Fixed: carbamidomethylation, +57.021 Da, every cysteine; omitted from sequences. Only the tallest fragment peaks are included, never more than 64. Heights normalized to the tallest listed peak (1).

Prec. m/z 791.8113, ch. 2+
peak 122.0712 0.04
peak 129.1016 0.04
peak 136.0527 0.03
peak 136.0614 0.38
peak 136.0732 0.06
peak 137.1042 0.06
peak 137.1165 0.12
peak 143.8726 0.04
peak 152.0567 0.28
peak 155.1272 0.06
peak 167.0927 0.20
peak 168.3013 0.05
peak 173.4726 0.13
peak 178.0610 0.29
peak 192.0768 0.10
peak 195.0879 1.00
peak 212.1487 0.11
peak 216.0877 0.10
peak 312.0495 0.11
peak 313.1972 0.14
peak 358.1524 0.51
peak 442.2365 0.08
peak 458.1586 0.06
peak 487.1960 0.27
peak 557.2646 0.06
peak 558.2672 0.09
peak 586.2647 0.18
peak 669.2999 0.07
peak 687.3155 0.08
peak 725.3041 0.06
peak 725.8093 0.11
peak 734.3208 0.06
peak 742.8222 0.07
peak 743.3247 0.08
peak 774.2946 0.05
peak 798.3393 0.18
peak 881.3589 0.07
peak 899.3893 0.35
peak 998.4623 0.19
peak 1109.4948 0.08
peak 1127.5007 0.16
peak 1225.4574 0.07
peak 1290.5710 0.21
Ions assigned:
y1 +K[Label:13C(6)15N(2)]	155.1272
y2 +G	212.1487
y3 +T	313.1972
y4 +E	442.2365
y5 +D	557.2646
y11	1225.4574
b2 +GH	195.0879
b3 +Y	358.1524
b4 +E	487.1960
b5 +V	586.2647
b6 +T	687.3155
y1-H2O	137.1165
y8-H3PO4	798.3393
y9-H3PO4	899.3893
y10-H3PO4	998.4623
y11-H3PO4	1127.5007
y12-H3PO4	1290.5710
b6-H2O	669.2999
a2	167.0927
a5	558.2672
prec-H3PO4 2+	742.8222
Y immonium	136.0732
prec-H3PO4 2+ 13C	743.3247
Shortlist:
  GHYEVTGS[Phospho]DDETGK[Label:13C(6)15N(2)], probability 0.98
Modifications: phosphorylation on S8 and a heavy SILAC label on K14; Molecular formula: C55[13C]6H92N15[15N]2O30P; Precursor error: +0.3 ppm; Matched intensity: 67%; Source protein: Neuroblast differentiation-associated protein AHNAK (AHNAK, Q09666); Location: 5834-5847; Species: Homo sapiens; Neutral mass: 1581.608 Da; Order not shown by the fragments: G1-H2, G7-D9

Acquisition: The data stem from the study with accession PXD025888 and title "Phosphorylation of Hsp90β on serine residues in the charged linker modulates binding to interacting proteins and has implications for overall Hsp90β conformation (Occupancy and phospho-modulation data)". Sample species: Homo sapiens. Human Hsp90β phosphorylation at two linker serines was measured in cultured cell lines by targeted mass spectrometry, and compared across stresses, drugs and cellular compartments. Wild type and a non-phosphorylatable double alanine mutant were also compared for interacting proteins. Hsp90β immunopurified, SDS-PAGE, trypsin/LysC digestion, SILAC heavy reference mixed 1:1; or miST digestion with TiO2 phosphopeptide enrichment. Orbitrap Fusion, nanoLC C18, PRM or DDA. MS instrument: Orbitrap Fusion.